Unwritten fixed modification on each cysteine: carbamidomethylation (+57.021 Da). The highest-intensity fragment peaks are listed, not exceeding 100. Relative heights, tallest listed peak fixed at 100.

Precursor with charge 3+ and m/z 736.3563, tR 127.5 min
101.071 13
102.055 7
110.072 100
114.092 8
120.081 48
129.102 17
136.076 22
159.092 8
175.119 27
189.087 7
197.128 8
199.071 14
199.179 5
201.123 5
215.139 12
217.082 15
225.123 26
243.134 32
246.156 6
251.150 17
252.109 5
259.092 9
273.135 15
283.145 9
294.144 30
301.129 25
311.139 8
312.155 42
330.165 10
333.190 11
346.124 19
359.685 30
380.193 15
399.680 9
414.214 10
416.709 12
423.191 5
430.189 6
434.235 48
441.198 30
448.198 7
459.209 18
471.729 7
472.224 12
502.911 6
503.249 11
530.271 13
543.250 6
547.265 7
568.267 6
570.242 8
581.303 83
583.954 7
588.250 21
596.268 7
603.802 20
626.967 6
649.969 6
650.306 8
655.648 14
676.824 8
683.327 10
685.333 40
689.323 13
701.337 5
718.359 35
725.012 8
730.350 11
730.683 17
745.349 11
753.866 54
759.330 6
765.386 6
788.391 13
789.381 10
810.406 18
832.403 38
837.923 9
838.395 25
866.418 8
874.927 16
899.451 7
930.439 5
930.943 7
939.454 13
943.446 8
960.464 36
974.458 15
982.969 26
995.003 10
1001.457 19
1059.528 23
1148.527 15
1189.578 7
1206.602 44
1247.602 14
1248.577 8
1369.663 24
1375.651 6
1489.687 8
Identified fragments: 175.119 = y(1), 246.156 = y(2), 333.190 = y(3), 434.235 = y(4), 581.303 = y(5), 718.359 = y(6), 359.685 = y(6)^2, 832.403 = y(7), 416.709 = y(7)^2, 960.464 = y(8), 1059.528 = y(9), 530.271 = y(9)^2, 1206.602 = y(10), 603.802 = y(10)^2, 1369.663 = y(11), 685.333 = y(11)^2, 753.866 = y(12)^2, 810.406 = y(13)^2, 874.927 = y(14)^2, 939.454 = y(15)^2, 982.969 = y(16)^2, 655.648 = y(16)^3, 689.323 = y(17)^3, 243.134 = b(2), 330.165 = b(3), 459.209 = b(4), 588.250 = b(5), 701.337 = b(6), 838.395 = b(7), 1001.457 = b(8), 1148.527 = b(9), 1247.602 = b(10), 1375.651 = b(11), 1489.687 = b(12), 745.349 = b(12)^2, 943.446 = y(8)-NH3, 471.729 = y(8)-H2O^2, 472.224 = y(8)-NH3^2, 1189.578 = y(10)-NH3, 676.824 = y(11)-NH3^2, 866.418 = y(14)-NH3^2, 930.439 = y(15)-H2O^2, 930.943 = y(15)-NH3^2, 974.458 = y(16)-NH3^2, 225.123 = b(2)-H2O, 312.155 = b(3)-H2O, 441.198 = b(4)-H2O, 570.242 = b(5)-H2O, 683.327 = b(6)-H2O, 114.092 = a(1), 215.139 = a(2), 730.350 = precursor-H2O^3, 730.683 = precursor-NH3^3, 189.087 = internal TS, 199.071 = internal SE-H2O, 217.082 = internal SE, 251.150 = internal LH, 252.109 = internal NH, 259.092 = internal EE, 273.135 = internal HY-CO, 283.145 = internal YF-CO, 301.129 = internal HY, 311.139 = internal YF, 346.124 = internal SEE, 380.193 = internal ELH, 414.214 = internal LHY, 448.198 = internal HYF, 547.265 = internal HYFV, 101.071 = immonium Q, 102.055 = immonium E, 110.072 = immonium H, 120.081 = immonium F, 136.076 = immonium Y
Peptide: [+27.9949]-ITSEELHYFVQNHFTSAR
Probability correct: 60%
Lower-ranked matches: IT[+27.9949]SEELHYFVQNHFTSAR, 25%; another sequence or form, 15%
Too few site-determining ions to place the modification firmly.

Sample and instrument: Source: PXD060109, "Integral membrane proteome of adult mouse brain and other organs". Origin (species): Mus musculus. Conditions of this sample: genotype: wild type; material: forebrain; extract: integral membrane fraction (carbonate-extracted); time: adult. Proteins were proteolysed with trypsin.